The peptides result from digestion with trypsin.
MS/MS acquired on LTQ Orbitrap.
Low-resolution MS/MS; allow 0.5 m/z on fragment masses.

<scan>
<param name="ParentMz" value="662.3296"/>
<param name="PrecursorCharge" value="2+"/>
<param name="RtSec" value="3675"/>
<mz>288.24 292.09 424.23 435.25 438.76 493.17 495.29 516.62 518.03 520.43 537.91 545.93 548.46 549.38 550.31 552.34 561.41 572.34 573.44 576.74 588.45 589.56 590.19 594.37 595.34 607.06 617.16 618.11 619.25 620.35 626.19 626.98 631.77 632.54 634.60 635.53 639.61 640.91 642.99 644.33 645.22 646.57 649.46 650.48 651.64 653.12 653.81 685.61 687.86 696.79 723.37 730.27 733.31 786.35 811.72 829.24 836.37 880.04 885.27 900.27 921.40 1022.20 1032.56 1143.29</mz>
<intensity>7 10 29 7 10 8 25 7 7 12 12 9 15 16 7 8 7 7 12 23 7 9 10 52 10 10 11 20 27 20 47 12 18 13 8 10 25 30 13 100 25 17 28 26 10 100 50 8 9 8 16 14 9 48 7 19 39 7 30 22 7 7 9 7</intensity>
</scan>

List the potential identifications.
GYAFVQYANER(+6), near certain

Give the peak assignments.
292.09 [b3], 424.23 [y3], 495.29 [y4], 516.62 [y8^2+], 552.34 [y9^2+], 653.12 [p-H2O^2+], 786.35 [y6], 829.24 [b7], 885.27 [y7], 900.27 [b8], 1032.56 [y8], 1143.29 [b10]